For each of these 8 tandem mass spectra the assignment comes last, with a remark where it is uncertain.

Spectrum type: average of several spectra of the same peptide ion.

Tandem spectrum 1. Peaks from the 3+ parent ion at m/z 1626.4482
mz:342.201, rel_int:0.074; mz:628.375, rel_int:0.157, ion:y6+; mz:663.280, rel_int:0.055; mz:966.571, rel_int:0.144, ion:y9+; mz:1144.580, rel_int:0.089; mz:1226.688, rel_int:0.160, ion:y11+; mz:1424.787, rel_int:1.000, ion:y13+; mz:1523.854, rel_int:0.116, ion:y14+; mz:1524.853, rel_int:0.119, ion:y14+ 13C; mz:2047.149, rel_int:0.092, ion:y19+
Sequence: FM(+15.99)STAM(+15.99)FYPC(+57.02)NYGYINHTLSLDGDPVDVLVPTPYPLQPGSVIR
Est. probability: 0.60
Runners-up: none

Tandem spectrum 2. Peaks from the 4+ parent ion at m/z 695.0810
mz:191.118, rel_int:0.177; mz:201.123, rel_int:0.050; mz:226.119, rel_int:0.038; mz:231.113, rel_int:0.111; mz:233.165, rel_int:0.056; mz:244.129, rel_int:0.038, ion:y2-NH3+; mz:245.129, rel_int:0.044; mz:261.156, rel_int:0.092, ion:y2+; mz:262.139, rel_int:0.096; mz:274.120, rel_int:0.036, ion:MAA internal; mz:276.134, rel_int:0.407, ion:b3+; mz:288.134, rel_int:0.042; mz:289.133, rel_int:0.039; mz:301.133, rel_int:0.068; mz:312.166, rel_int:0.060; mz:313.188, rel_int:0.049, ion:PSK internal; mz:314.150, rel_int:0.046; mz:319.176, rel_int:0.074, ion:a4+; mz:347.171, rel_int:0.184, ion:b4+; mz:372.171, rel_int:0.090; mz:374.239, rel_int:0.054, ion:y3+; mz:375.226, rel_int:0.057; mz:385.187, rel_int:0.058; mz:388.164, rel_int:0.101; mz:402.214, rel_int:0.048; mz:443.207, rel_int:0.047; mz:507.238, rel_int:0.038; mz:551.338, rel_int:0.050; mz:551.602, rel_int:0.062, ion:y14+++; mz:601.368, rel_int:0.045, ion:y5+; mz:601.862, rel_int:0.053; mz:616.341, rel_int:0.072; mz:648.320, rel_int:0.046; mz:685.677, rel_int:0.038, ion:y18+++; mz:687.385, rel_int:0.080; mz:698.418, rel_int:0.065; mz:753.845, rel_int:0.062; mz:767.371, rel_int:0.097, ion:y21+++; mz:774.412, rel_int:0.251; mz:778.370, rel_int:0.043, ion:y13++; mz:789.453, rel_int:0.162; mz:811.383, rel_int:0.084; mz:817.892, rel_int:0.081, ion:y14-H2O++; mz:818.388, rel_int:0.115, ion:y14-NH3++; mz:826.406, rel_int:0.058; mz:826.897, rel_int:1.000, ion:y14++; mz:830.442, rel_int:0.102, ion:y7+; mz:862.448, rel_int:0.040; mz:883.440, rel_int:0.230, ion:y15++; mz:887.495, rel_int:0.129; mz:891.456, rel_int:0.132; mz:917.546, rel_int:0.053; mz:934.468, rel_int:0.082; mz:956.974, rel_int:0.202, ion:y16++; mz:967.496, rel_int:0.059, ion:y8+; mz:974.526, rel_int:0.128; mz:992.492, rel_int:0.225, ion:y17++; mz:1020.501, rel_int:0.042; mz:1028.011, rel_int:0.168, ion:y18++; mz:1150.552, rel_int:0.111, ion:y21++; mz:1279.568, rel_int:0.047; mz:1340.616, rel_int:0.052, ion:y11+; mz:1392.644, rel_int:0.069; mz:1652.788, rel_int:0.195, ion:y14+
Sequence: GAFAMGGMAAFIPSKDEEHNN(+0.98)QVLNK
Est. probability: 0.60
Runners-up: GAFAMGGMAAFIPSKDEEHN(+0.98)NQVLNK (0.35)
Localization is not certain.
Source protein: Malate synthase A (aceB, P08997)

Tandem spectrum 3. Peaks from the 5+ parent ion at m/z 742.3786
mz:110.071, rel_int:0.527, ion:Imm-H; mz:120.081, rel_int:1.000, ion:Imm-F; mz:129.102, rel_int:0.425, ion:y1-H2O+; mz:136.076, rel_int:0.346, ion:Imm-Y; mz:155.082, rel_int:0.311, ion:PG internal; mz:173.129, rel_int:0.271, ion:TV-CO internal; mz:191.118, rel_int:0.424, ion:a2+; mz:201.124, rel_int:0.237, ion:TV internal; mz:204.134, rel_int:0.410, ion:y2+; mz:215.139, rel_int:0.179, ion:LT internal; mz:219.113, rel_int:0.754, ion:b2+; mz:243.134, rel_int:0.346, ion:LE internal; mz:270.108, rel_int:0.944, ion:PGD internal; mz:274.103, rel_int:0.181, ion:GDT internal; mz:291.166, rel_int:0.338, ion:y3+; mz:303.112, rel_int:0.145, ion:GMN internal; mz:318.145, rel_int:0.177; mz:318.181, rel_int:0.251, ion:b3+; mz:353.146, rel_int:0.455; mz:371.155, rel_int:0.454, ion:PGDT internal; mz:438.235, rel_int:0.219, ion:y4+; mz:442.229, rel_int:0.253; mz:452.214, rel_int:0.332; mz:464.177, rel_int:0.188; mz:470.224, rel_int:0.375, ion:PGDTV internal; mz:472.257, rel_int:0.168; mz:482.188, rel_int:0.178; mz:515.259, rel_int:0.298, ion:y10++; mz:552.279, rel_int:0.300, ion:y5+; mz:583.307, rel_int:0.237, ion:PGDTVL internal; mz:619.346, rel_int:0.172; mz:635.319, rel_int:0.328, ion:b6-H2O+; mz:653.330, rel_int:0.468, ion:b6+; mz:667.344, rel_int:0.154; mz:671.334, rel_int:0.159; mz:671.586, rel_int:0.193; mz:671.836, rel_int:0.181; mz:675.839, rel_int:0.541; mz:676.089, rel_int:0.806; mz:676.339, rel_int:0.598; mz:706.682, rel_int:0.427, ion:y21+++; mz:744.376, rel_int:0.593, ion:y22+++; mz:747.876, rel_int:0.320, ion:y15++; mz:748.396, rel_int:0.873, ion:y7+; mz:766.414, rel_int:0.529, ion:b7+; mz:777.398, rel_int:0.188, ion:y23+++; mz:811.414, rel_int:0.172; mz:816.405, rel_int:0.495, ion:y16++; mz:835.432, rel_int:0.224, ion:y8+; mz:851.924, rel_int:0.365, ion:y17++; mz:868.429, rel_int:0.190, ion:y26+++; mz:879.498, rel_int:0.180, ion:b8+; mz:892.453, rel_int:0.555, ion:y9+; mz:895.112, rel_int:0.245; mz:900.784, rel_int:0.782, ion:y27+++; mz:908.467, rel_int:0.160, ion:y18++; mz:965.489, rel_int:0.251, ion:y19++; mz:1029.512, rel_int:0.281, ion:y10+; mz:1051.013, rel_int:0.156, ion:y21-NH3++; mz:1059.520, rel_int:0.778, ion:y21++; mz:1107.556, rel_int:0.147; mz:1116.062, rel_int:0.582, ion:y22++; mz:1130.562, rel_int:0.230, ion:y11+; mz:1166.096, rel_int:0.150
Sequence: FAVYTALLEPGDTVLGMNLAHGGHLTHGSPVNFSGK
Est. probability: 0.99
Runners-up: none
Source protein: Serine hydroxymethyltransferase (glyA, P0A825)

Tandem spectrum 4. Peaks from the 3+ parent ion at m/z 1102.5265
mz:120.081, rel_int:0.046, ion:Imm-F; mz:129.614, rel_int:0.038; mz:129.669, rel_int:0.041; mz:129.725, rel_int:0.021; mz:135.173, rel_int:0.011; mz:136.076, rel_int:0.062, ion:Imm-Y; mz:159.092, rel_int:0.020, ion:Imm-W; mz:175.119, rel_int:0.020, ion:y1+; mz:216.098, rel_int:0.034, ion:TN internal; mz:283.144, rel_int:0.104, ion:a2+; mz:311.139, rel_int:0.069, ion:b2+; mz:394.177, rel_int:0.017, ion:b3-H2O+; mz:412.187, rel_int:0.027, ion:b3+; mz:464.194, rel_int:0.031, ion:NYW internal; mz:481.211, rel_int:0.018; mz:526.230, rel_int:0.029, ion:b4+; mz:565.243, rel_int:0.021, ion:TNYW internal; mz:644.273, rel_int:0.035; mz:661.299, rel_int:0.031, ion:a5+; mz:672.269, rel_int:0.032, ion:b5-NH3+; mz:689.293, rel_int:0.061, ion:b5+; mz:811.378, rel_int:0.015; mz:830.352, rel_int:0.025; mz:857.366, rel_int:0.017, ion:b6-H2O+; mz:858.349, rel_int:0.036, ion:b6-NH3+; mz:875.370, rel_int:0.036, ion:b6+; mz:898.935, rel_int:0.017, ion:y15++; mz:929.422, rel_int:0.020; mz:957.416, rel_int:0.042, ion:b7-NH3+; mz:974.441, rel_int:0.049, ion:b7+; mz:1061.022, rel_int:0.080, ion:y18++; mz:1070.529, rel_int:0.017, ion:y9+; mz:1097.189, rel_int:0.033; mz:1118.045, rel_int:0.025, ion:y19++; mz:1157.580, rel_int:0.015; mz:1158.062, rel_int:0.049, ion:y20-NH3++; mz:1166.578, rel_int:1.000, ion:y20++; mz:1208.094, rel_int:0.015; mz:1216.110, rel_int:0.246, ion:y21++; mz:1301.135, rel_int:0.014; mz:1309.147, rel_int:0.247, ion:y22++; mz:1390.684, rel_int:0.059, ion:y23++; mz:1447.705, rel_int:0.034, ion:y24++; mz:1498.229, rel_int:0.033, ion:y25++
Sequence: FYTNYWVPNPNLRPETNETQEYGFGLR
Est. probability: 0.90
Runners-up: none

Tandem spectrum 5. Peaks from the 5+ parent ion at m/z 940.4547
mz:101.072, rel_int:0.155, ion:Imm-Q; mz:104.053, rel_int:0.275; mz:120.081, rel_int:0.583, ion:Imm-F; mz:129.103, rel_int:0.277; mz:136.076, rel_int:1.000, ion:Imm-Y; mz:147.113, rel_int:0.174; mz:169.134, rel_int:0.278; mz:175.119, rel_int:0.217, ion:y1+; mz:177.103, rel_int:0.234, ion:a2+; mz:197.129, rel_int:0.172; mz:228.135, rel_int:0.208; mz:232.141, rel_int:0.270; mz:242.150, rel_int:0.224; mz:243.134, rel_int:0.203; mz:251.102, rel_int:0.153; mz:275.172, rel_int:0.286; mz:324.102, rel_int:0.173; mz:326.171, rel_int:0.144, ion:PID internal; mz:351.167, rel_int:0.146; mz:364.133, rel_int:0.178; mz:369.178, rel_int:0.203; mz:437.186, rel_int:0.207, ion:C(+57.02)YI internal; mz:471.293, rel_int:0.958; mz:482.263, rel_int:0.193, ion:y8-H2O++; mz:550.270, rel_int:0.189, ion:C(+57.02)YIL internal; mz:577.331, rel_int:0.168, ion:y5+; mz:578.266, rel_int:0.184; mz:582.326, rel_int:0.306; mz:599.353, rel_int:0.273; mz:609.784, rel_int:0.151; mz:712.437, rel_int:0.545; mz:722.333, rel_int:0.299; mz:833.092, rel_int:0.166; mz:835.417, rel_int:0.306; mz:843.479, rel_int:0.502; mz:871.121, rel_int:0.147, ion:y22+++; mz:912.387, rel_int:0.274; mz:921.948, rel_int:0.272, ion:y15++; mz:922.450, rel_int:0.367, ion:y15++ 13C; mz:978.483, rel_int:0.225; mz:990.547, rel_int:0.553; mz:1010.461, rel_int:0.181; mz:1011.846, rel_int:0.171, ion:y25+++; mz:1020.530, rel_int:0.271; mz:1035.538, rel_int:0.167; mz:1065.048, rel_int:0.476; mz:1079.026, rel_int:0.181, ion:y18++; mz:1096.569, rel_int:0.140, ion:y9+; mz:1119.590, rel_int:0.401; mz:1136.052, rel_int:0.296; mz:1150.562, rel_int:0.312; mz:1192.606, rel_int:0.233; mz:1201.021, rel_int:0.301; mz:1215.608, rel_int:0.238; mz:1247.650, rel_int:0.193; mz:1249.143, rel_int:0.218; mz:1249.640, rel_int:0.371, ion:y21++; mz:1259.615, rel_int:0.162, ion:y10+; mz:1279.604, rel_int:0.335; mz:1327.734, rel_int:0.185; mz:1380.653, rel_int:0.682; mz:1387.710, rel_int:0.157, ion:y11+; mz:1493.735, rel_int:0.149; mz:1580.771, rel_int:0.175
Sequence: GFPIDQLATDSN(+0.98)YLEVC(+57.02)YILLN(+0.98)GEKPTQEQYDEFKTTVTR
Est. probability: 0.90
Runners-up: none
Source protein: Citrate synthase (gltA, P0ABH7)

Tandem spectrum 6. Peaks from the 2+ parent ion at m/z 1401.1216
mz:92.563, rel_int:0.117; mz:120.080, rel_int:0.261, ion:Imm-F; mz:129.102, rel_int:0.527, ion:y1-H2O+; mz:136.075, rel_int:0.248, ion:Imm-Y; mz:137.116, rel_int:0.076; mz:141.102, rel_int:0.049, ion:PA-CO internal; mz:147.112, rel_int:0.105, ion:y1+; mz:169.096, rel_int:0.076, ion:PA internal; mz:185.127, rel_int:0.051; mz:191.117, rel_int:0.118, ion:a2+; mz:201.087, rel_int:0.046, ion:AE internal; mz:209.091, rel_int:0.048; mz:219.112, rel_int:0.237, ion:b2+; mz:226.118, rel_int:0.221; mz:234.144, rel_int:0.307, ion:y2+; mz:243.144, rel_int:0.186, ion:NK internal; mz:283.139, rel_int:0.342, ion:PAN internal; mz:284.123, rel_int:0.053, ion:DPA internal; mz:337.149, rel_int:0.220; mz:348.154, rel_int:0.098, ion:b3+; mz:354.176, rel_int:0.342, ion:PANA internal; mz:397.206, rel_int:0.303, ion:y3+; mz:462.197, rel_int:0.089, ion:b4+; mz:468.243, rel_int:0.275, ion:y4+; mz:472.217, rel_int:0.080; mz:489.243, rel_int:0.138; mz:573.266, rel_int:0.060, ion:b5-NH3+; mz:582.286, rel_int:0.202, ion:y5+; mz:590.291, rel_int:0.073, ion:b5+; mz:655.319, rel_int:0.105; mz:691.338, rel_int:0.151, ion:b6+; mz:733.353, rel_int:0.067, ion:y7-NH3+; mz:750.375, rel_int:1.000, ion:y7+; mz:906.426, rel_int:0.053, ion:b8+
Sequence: FAENKTSQN(+0.98)SVYGYGVCSDPANAYSK
Est. probability: 0.90
Runners-up: none
Source protein: Ferrichrome outer membrane transporter/phage receptor (fhuA, P06971)

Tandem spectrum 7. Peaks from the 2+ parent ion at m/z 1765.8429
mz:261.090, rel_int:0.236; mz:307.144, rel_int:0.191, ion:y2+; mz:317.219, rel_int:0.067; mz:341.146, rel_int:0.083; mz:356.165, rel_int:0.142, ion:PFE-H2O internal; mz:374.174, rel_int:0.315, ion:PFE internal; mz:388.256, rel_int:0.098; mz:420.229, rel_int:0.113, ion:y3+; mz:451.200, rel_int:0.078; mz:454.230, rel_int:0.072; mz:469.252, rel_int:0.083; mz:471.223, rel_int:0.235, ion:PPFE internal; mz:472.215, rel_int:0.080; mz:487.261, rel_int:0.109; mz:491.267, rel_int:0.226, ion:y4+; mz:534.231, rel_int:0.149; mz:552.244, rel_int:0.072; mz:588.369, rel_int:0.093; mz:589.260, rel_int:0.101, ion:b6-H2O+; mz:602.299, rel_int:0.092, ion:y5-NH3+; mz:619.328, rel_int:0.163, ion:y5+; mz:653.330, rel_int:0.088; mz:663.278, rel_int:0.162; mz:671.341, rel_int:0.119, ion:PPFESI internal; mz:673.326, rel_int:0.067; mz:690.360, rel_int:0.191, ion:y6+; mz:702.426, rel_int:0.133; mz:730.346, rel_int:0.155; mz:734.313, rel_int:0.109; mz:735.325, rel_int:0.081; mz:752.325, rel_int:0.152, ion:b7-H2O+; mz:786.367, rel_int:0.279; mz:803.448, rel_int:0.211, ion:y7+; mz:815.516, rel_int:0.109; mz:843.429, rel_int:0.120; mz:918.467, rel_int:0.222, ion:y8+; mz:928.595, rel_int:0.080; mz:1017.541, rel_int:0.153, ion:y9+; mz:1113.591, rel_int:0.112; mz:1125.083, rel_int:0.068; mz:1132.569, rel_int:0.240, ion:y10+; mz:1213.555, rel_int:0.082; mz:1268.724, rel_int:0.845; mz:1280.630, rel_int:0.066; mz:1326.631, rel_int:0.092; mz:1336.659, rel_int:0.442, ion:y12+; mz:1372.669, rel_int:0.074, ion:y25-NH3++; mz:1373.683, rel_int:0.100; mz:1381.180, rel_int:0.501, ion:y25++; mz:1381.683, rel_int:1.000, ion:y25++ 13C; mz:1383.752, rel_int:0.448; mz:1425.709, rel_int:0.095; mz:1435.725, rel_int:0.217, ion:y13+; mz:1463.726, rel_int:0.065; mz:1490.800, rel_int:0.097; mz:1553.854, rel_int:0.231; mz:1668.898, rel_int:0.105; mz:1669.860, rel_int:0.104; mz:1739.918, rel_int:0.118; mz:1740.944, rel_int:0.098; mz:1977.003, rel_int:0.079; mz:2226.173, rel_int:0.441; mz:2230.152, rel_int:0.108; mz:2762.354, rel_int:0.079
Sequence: FATEASYPPFESIDANNQIVGFDVDLAQALC(+57.02)K
Est. probability: 0.90
Runners-up: none
Source protein: Putative ABC transporter arginine-binding protein 2 (artI, P30859)

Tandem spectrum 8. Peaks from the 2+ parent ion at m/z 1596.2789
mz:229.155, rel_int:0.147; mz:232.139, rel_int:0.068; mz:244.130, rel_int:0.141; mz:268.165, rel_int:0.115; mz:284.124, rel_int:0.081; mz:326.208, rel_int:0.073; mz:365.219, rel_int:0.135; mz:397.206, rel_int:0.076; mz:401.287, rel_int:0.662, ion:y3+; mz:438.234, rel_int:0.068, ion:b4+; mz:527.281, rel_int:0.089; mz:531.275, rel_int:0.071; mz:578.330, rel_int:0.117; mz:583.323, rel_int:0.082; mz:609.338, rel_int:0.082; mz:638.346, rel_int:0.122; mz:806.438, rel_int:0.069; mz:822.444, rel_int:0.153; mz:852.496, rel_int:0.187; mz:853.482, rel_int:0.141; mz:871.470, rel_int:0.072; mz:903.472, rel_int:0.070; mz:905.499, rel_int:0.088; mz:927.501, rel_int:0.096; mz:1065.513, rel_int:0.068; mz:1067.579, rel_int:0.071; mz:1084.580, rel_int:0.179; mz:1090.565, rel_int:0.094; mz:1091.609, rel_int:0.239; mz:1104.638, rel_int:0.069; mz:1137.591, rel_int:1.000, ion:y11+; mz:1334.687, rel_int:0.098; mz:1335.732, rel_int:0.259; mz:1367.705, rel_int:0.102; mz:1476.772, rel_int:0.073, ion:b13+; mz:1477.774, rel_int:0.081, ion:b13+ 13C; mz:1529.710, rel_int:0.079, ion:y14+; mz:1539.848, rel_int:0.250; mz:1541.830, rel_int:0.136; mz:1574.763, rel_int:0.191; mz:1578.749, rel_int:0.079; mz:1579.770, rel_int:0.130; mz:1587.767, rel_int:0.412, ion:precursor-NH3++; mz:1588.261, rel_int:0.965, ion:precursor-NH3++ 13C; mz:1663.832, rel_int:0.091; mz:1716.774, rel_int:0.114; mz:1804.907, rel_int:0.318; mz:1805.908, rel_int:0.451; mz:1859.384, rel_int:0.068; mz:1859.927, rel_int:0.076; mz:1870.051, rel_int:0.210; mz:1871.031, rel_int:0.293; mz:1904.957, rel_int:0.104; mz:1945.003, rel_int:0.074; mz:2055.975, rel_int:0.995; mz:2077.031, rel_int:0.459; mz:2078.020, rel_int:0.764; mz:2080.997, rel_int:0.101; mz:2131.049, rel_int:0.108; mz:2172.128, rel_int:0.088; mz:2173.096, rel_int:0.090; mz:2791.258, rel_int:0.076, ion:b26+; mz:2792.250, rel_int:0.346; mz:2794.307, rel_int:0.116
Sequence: E(-18.01)VNLLGQNVNAWRGENYDGTTGSFADLLR
Est. probability: 0.60
Runners-up: none

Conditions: Derived from Escherichia coli. Fragmentation | HCD.